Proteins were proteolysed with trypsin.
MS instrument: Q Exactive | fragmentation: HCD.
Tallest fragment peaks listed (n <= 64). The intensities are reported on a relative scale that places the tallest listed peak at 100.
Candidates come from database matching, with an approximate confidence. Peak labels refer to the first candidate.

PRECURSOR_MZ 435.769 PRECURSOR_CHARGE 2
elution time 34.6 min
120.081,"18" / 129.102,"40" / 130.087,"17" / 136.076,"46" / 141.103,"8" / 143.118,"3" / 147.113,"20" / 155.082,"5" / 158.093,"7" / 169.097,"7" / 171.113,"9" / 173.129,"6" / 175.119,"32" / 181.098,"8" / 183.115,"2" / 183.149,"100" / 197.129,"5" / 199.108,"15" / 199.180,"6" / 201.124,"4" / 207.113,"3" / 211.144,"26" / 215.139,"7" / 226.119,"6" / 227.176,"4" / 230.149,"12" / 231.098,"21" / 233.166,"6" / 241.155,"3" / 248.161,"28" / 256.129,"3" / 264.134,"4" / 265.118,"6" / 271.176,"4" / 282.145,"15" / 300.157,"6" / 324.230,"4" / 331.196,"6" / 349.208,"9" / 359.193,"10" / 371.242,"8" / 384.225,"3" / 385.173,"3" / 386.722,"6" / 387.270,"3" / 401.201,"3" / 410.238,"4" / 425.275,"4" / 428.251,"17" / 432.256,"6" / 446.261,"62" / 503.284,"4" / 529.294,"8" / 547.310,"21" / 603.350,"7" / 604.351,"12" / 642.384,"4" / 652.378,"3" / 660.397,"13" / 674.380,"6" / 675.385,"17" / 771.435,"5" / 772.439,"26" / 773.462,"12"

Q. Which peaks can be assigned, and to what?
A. 129.102 y1-H2O | 130.087 y1-NH3 | 147.113 y1 | 171.113 int TP-CO | 181.098 int TP-H2O | 183.149 a2 | 197.129 int IT-H2O | 199.108 int TP | 199.180 int II-CO | 211.144 b2 | 215.139 int IT | 227.176 int II | 230.149 y2-H2O | 248.161 y2 | 282.145 int TPT-H2O | 300.157 int TPT | 324.230 b3 | 331.196 y3-H2O | 349.208 y3 | 401.201 int TPTT | 425.275 b4 | 428.251 y4-H2O | 446.261 y4 | 529.294 y5-H2O | 547.310 y5 | 642.384 y6-H2O | 660.397 y6

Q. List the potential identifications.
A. {"PIITPTTK": 0.99}

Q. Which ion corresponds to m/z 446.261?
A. m/z 446.261 is y4: the last 4 residues (PTTK), charge 1+.

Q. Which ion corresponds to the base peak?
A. m/z 183.149, ion a2, the first 2 residues (PI), charge 1+, minus CO.